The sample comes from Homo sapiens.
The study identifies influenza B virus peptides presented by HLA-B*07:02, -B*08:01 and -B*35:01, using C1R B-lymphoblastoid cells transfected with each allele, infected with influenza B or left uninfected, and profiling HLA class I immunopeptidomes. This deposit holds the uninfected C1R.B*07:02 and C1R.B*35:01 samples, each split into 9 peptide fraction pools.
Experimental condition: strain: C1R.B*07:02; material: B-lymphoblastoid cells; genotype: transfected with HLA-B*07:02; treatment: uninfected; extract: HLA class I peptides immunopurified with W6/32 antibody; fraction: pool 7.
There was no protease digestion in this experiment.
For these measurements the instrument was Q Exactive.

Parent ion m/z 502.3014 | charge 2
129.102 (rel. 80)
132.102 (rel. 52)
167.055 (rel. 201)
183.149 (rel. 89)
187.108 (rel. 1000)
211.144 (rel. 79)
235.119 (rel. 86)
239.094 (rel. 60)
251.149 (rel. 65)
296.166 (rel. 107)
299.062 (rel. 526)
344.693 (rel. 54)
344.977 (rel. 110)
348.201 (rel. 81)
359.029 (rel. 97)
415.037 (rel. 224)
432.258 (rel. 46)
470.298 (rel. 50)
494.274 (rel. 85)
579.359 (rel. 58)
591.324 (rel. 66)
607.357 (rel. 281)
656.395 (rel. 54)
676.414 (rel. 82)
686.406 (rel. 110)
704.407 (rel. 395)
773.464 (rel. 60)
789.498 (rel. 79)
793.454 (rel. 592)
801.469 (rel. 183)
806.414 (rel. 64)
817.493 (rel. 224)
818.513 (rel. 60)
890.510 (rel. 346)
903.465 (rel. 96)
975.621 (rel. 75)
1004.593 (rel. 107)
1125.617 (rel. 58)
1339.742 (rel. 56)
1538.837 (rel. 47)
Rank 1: LPHLKDIPA
P(correct): 0.99
Modified residues: none | Theoretical neutral mass: 1002.5862 Da | Cleavages seen: 5 of 8 | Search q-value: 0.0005 | Source protein: Nucleolar protein 11 (NOL11, Q9H8H0) | Precursor neutral mass: 1002.588 Da
Peaks accounted for:
  183.149 a2
  187.108 y2
  211.144 b2
  235.119 internal PH
  251.149 internal HL
  348.201 b3
  470.298 internal LKDI
  494.274 internal HLKD
  591.324 internal PHLKD
  656.395 y6
  676.414 a6
  686.406 b6-18
  704.407 b6
  789.498 a7
  793.454 y7
  817.493 b7
  890.510 y8